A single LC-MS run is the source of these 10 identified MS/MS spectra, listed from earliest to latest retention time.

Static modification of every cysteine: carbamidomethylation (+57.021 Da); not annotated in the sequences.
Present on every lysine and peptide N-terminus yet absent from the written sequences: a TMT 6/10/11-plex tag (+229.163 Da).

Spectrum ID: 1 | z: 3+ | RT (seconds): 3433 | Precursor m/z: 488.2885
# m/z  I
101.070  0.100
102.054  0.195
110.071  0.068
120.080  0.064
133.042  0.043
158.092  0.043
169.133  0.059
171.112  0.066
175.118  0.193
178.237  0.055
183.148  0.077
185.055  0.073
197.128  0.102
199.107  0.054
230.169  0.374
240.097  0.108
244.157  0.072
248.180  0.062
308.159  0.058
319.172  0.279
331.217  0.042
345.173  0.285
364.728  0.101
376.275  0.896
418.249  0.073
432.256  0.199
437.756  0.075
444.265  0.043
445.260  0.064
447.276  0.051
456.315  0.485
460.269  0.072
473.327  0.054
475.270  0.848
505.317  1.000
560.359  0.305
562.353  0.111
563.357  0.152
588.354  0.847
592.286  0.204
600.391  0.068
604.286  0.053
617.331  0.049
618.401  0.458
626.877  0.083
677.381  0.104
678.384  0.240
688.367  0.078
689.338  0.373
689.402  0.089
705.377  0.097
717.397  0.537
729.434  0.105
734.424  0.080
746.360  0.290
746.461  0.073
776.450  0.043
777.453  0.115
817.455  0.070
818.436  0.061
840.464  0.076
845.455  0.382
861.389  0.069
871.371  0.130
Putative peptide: TSGIEQLEK
ID confidence: near certain
Modified residues: only the fixed ones | Theoretical neutral mass: 1461.8445 Da | Error: -0.5 ppm | Protein's organism: Felis catus
Marked peaks: 101.070 [imm(Q)] | 102.054 [imm(E)] | 171.112 [int GI] | 230.169 [tag ion] | 244.157 [y2-H2O^2] | 331.217 [b1] | 364.728 [y4-H2O^2] | 376.275 [y1] | 418.249 [b2] | 447.276 [a3] | 475.270 [b3] | 505.317 [y2] | 560.359 [a4] | 588.354 [b4] | 600.391 [y3-H2O] | 618.401 [y3] | 689.402 [a5] | 717.397 [b5] | 729.434 [y4-NH3] | 746.461 [y4] | 817.455 [a6] | 845.455 [b6]

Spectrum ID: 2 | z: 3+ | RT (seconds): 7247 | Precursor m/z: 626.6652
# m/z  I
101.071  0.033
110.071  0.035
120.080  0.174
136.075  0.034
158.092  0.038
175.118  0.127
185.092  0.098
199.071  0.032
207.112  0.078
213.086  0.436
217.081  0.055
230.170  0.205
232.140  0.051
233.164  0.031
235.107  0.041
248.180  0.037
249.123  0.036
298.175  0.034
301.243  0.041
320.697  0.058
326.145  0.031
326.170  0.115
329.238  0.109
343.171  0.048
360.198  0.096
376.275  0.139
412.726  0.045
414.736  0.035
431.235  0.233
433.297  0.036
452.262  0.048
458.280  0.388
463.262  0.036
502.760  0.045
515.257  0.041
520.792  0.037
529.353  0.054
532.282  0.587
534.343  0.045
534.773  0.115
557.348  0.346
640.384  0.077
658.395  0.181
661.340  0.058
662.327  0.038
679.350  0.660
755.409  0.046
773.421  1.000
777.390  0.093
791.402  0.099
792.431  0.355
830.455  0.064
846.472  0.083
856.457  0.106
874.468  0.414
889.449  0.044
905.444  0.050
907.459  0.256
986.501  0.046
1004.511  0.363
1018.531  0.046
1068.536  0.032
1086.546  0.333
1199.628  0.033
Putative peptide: VEVTDTPDLFTAQGR
ID confidence: near certain
Modified residues: only the fixed ones | Theoretical neutral mass: 1876.9733 Da | Error: +0.2 ppm
Marked peaks: 101.071 [imm(Q)] | 120.080 [imm(F)] | 158.092 [y1-NH3] | 175.118 [y1] | 185.092 [int PD-CO] | 199.071 [int TD-H2O] | 213.086 [int PD] | 217.081 [int TD] | 230.170 [tag ion] | 232.140 [y2] | 249.123 [int FT] | 301.243 [a1] | 326.170 [int PDL] | 329.238 [b1] | 343.171 [y3-NH3] | 360.198 [y3] | 431.235 [y4] | 458.280 [b2] | 502.760 [y9^2] | 515.257 [y5-NH3] | 529.353 [a3] | 532.282 [y5] | 557.348 [b3] | 640.384 [b4-H2O] | 658.395 [b4] | 661.340 [y6-H2O] | 662.327 [y6-NH3] | 679.350 [y6] | 755.409 [b5-H2O] | 773.421 [b5] | 792.431 [y7] | 846.472 [a6] | 856.457 [b6-H2O] | 874.468 [b6] | 889.449 [y8-H2O] | 907.459 [y8] | 986.501 [y9-H2O] | 1004.511 [y9] | 1068.536 [b8-H2O] | 1086.546 [b8] | 1199.628 [b9]

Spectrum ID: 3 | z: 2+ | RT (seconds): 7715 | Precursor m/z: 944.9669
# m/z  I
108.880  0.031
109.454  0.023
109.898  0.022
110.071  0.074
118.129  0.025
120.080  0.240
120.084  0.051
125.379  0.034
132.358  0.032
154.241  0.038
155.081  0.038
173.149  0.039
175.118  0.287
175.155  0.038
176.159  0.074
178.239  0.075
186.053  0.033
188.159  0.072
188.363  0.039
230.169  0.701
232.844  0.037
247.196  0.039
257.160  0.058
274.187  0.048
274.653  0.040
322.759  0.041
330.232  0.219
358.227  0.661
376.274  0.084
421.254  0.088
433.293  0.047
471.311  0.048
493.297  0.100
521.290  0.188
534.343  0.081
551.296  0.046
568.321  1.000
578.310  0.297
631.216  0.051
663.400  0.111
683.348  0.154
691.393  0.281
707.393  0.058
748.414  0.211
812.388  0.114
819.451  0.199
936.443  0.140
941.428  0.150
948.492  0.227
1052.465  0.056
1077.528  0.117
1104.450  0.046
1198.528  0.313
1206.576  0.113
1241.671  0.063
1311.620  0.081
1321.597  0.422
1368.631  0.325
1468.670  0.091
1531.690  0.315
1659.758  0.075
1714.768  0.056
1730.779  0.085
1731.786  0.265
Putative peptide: QYGLGAEEEDFFVR
ID confidence: near certain
Modified residues: only the fixed ones | Theoretical neutral mass: 1887.9206 Da | Error: -0.7 ppm | Protein's organism: Felis catus
Marked peaks: 120.080 [imm(F)] | 175.118 [y1] | 230.169 [tag ion] | 257.160 [y2-NH3] | 274.187 [y2] | 330.232 [a1] | 358.227 [b1] | 421.254 [y3] | 493.297 [a2] | 521.290 [b2] | 551.296 [y4-NH3] | 568.321 [y4] | 578.310 [b3] | 663.400 [a4] | 683.348 [y5] | 691.393 [b4] | 748.414 [b5] | 812.388 [y6] | 819.451 [b6] | 936.443 [precursor-NH3^2] | 941.428 [y7] | 948.492 [b7] | 1052.465 [y8-H2O] | 1077.528 [b8] | 1198.528 [y10] | 1206.576 [b9] | 1311.620 [y11] | 1321.597 [b10] | 1368.631 [y12] | 1468.670 [b11] | 1531.690 [y13]

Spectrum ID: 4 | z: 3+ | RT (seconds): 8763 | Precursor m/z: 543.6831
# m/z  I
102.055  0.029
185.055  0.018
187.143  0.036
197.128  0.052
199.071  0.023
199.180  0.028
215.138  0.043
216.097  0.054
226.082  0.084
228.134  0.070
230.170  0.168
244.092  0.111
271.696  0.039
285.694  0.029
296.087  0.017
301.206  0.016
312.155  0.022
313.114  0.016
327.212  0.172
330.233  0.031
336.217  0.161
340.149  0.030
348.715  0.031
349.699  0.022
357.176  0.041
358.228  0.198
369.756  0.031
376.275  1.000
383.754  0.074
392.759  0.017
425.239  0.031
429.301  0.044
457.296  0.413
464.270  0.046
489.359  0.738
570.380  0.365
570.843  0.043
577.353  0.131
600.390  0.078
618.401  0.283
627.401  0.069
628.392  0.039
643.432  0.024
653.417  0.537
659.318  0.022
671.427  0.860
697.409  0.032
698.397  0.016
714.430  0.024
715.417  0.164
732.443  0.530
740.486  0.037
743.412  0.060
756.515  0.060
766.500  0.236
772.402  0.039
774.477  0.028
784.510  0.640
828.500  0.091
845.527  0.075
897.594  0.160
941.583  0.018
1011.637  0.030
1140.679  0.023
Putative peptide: QVITLLNELK
ID confidence: near certain
Modified residues: only the fixed ones | Theoretical neutral mass: 1628.0278 Da | Error: -0.2 ppm | Protein's organism: Felis catus
Marked peaks: 102.055 [imm(E)] | 187.143 [int IT-CO] | 197.128 [int IT-H2O] | 215.138 [int IT] | 216.097 [int NE-CO] | 226.082 [int NE-H2O] | 228.134 [int LN] | 230.170 [tag ion] | 244.092 [int NE] | 330.233 [a1] | 357.176 [int LNE] | 358.228 [b1] | 376.275 [y1] | 429.301 [a2] | 457.296 [b2] | 489.359 [y2] | 570.380 [b3] | 600.390 [y3-H2O] | 618.401 [y3] | 627.401 [y9-H2O^2] | 643.432 [a4] | 653.417 [b4-H2O] | 671.427 [b4] | 714.430 [y4-H2O] | 715.417 [y4-NH3] | 732.443 [y4] | 756.515 [a5] | 766.500 [b5-H2O] | 784.510 [b5] | 828.500 [y5-NH3] | 845.527 [y5] | 897.594 [b6] | 941.583 [y6-NH3] | 1011.637 [b7] | 1140.679 [b8]

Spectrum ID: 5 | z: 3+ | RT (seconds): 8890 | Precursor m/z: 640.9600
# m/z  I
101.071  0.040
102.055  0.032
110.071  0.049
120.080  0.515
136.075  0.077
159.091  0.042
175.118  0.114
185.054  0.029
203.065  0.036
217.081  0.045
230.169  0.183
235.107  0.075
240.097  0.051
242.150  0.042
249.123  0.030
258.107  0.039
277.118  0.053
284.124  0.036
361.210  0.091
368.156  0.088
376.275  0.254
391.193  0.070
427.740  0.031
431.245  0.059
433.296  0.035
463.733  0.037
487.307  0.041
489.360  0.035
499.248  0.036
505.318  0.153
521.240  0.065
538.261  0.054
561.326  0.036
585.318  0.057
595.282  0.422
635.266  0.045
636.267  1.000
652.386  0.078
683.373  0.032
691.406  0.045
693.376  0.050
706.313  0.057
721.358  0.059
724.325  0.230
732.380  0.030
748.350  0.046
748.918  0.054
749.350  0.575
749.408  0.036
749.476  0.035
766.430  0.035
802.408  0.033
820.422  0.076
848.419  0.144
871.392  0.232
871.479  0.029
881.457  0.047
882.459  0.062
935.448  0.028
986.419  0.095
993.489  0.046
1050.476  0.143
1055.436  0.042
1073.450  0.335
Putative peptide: MCDLVSDFEGFSER
ID confidence: near certain
Modified residues: only the fixed ones | Theoretical neutral mass: 1919.8596 Da | Error: -0.8 ppm | Protein's organism: Felis catus
Marked peaks: 102.055 [imm(E)] | 120.080 [imm(F)] | 175.118 [y1] | 185.054 [int SD-H2O] | 203.065 [int SD] | 217.081 [int SE] | 230.169 [tag ion] | 235.107 [int FS] | 249.123 [int FE-CO] | 277.118 [int FE] | 361.210 [b1] | 391.193 [y3] | 521.240 [b2] | 538.261 [y4] | 595.282 [y5] | 636.267 [b3] | 706.313 [y6-H2O] | 721.358 [a4] | 724.325 [y6] | 749.350 [b4] | 820.422 [a5] | 848.419 [b5] | 871.392 [y7] | 935.448 [b6] | 986.419 [y8] | 1050.476 [b7] | 1055.436 [y9-H2O] | 1073.450 [y9]

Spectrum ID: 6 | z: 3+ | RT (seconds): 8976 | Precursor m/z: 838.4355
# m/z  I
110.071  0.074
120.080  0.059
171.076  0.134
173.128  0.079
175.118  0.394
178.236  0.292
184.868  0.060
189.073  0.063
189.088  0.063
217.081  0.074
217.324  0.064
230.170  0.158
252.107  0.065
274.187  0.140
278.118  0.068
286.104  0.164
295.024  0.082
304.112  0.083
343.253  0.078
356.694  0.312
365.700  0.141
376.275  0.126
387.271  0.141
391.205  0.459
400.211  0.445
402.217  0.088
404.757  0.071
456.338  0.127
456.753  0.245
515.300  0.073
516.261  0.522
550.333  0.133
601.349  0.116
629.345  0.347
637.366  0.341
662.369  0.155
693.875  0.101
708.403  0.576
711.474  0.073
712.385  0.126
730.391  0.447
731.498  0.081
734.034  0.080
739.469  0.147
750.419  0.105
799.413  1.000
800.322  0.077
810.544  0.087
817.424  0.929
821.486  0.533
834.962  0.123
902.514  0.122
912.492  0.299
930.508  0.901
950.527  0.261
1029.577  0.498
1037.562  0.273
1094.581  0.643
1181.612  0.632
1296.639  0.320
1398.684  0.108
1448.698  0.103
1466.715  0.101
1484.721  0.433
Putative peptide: GDNLTSLVSTDSGSEIASYLVR
ID confidence: near certain
Modified residues: only the fixed ones | Theoretical neutral mass: 2512.2860 Da | Error: -0.5 ppm | Protein's organism: Felis catus
Marked peaks: 171.076 [int TS-H2O] | 175.118 [y1] | 189.088 [int TS] | 217.081 [int TD] | 230.170 [tag ion] | 274.187 [y2] | 286.104 [int STD-H2O] | 304.112 [int STD] | 387.271 [y3] | 402.217 [b2] | 516.261 [b3] | 550.333 [y4] | 601.349 [a4] | 629.345 [b4] | 637.366 [y5] | 708.403 [y6] | 712.385 [b5-H2O] | 730.391 [b5] | 799.413 [b6-H2O] | 817.424 [b6] | 821.486 [y7] | 902.514 [a7] | 912.492 [b7-H2O] | 930.508 [b7] | 950.527 [y8] | 1029.577 [b8] | 1037.562 [y9] | 1094.581 [y10] | 1181.612 [y11] | 1296.639 [y12] | 1466.715 [y14-H2O] | 1484.721 [y14]

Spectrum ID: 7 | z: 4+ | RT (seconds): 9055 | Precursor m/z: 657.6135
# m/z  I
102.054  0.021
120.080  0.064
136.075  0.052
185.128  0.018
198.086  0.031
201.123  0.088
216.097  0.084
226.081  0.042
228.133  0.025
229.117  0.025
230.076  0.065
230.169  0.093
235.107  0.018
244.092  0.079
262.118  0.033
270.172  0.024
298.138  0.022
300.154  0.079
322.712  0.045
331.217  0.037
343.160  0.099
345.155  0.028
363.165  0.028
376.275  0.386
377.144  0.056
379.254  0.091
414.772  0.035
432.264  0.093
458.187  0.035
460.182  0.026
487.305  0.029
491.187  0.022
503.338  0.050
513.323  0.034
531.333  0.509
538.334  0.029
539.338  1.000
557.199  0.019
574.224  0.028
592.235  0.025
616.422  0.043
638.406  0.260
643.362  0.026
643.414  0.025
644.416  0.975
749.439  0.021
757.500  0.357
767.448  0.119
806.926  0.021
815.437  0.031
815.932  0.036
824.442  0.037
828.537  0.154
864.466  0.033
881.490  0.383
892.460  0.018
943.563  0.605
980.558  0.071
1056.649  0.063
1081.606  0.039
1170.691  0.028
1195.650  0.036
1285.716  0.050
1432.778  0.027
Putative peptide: TTVLLADINDFNTVNEVYK
ID confidence: near certain
Modified residues: only the fixed ones | Theoretical neutral mass: 2626.4260 Da | Error: -0.4 ppm | Protein's organism: Felis catus
Marked peaks: 102.054 [imm(E)] | 120.080 [imm(F)] | 136.075 [imm(Y)] | 185.128 [int LA] | 198.086 [int NT-H2O] | 201.123 [int TV] | 216.097 [int NT] | 226.081 [int NE-H2O] | 228.133 [int IN] | 229.117 [int DI] | 230.076 [int ND] | 230.169 [tag ion] | 244.092 [int NE] | 262.118 [int FN] | 270.172 [y2^2] | 300.154 [int LAD] | 331.217 [b1] | 343.160 [int DIN] | 345.155 [int FNT-H2O] | 363.165 [int FNT] | 376.275 [y1] | 377.144 [int NDF] | 432.264 [b2] | 458.187 [int DIND] | 491.187 [int NDFN] | 503.338 [a3] | 513.323 [b3-H2O] | 531.333 [b3] | 539.338 [y2] | 616.422 [a4] | 638.406 [y3] | 644.416 [b4] | 749.439 [y4-H2O] | 757.500 [b5] | 767.448 [y4] | 828.537 [b6] | 864.466 [y5-NH3] | 881.490 [y5] | 943.563 [b7] | 980.558 [y6] | 1056.649 [b8] | 1081.606 [y7] | 1170.691 [b9] | 1195.650 [y8] | 1285.716 [b10] | 1432.778 [b11]

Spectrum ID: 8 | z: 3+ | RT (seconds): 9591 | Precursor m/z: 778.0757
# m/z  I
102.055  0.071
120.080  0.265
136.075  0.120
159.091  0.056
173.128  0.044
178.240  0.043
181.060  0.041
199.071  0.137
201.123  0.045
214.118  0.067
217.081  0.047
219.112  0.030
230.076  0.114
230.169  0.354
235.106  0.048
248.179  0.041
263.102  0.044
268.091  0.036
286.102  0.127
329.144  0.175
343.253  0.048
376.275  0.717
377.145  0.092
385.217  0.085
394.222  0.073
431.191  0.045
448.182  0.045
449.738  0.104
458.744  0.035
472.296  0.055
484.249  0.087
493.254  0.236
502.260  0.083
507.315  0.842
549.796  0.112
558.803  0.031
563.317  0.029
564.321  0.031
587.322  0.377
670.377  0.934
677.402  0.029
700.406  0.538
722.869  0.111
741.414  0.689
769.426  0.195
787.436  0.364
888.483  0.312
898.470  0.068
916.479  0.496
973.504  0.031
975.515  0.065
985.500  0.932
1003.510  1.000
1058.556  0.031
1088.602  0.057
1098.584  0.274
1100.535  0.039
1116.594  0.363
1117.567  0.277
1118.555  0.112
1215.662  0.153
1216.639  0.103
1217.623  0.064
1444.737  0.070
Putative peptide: LEDLSESIVNDFAYMK
ID confidence: near certain
Modified residues: only the fixed ones | Theoretical neutral mass: 2331.2074 Da | Error: -0.9 ppm | Protein's organism: Felis catus
Marked peaks: 102.055 [imm(E)] | 120.080 [imm(F)] | 136.075 [imm(Y)] | 173.128 [int LS-CO] | 199.071 [int SE-H2O] | 201.123 [int LS] | 214.118 [int VN] | 217.081 [int SE] | 219.112 [int FA] | 230.076 [int ND] | 230.169 [tag ion] | 235.106 [int AY] | 263.102 [int DF] | 329.144 [int VND] | 343.253 [b1] | 376.275 [y1] | 377.145 [int NDF] | 448.182 [int NDFA] | 472.296 [b2] | 493.254 [y6-H2O^2] | 502.260 [y6^2] | 507.315 [y2] | 587.322 [b3] | 670.377 [y3] | 700.406 [b4] | 741.414 [y4] | 769.426 [b5-H2O] | 787.436 [b5] | 888.483 [y5] | 898.470 [b6-H2O] | 916.479 [b6] | 975.515 [a7] | 985.500 [b7-H2O] | 1003.510 [b7] | 1088.602 [a8] | 1098.584 [b8-H2O] | 1100.535 [y7-NH3] | 1116.594 [b8] | 1215.662 [b9] | 1444.737 [b11]

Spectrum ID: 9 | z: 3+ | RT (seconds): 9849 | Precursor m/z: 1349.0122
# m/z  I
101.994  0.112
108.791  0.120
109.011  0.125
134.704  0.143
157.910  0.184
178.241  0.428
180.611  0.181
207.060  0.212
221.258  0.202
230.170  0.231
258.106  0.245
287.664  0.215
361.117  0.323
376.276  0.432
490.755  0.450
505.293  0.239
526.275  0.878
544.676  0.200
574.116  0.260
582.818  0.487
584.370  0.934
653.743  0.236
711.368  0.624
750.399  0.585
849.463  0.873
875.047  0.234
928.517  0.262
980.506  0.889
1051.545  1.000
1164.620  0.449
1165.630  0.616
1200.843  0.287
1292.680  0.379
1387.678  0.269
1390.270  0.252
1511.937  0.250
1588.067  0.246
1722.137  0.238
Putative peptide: FQSSAVMALQEACEAYLVGLFEDTNLCAIHAK
ID confidence: very likely
Modified residues: only the fixed ones | Theoretical neutral mass: 4044.0201 Da | Error: -1.3 ppm
Marked peaks: 230.170 [tag ion] | 258.106 [int QE] | 361.117 [int EAC] | 376.276 [y1] | 505.293 [b2] | 584.370 [y3] | 750.399 [b5] | 849.463 [b6] | 928.517 [y6] | 980.506 [b7] | 1051.545 [b8] | 1164.620 [b9] | 1165.630 [b9+i] | 1292.680 [b10]

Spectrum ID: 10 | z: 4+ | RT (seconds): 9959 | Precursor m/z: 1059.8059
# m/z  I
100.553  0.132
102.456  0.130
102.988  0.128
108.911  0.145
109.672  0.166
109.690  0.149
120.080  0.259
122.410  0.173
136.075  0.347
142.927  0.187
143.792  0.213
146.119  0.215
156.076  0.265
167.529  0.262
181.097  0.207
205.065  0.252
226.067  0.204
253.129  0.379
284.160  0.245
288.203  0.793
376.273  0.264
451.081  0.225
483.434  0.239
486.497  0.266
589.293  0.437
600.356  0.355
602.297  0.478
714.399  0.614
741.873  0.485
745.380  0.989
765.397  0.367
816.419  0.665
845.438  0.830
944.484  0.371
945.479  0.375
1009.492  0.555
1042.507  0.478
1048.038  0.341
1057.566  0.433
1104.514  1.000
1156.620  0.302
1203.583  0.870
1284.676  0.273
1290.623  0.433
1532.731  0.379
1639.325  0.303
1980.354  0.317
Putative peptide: ELQNMGSDVSLEVVDNGLLALQGPTAAQVLQAGVADDLR
ID confidence: very likely
Modified residues: only the fixed ones | Theoretical neutral mass: 4235.1947 Da | Error: -0.0 ppm | Protein's organism: Felis catus
Marked peaks: 288.203 [y2] | 589.293 [y5] | 600.356 [b3] | 714.399 [b4] | 745.380 [y7] | 816.419 [y8] | 845.438 [b5] | 944.484 [y9] | 945.479 [y9+i] | 1057.566 [y10] | 1104.514 [b8] | 1156.620 [y11] | 1203.583 [b9] | 1284.676 [y12] | 1290.623 [b10] | 1532.731 [b12]

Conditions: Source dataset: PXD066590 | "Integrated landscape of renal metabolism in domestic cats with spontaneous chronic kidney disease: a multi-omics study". Organism(s): Felis catus. Sample conditions: material: kidney cortex. Peptides were generated by digestion with trypsin. Analysis was carried out on Orbitrap Fusion Lumos.